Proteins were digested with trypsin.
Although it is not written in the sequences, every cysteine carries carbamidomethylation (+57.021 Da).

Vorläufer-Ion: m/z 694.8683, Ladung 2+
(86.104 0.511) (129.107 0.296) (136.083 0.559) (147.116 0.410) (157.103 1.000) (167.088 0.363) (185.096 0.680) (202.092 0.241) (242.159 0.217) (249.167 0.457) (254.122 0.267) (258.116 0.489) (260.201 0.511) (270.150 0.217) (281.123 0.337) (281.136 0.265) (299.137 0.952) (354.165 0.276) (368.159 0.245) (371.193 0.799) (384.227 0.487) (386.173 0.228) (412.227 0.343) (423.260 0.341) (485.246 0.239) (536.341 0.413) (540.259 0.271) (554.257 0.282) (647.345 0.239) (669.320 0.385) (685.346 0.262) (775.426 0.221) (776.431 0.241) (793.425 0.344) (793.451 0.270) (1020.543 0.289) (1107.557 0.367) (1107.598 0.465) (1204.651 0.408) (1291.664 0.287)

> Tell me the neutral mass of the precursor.
From (m/z − 1.00728) × 2 we get 1387.722 Da.

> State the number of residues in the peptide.
Length: 12 residues.

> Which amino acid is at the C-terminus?
K = lysine.

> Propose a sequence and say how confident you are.
PSPSNIQELYLK - 0.99

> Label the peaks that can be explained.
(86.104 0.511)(?) (129.107 0.296)(?) (136.083 0.559)(?) (147.116 0.410)(y(1)) (157.103 1.000)(a(2)) (167.088 0.363)(b(2)-H2O) (185.096 0.680)(b(2)) (202.092 0.241)(?) (242.159 0.217)(?) (249.167 0.457)(?) (254.122 0.267)(?) (258.116 0.489)(?) (260.201 0.511)(y(2)) (270.150 0.217)(?) (281.123 0.337)(int(PSN-H2O)) (281.136 0.265)(?) (299.137 0.952)(int(PSN)) (354.165 0.276)(?) (368.159 0.245)(?) (371.193 0.799)(int(IQE)) (384.227 0.487)(?) (386.173 0.228)(?) (412.227 0.343)(?) (423.260 0.341)(y(3)) (485.246 0.239)(?) (536.341 0.413)(y(4)) (540.259 0.271)(?) (554.257 0.282)(?) (647.345 0.239)(?) (669.320 0.385)(int(PSNIQE)) (685.346 0.262)(?) (775.426 0.221)(y(6)-H2O) (776.431 0.241)(y(6)-NH3) (793.425 0.344)(?) (793.451 0.270)(y(6)) (1020.543 0.289)(y(8)) (1107.557 0.367)(?) (1107.598 0.465)(y(9)) (1204.651 0.408)(y(10)) (1291.664 0.287)(y(11))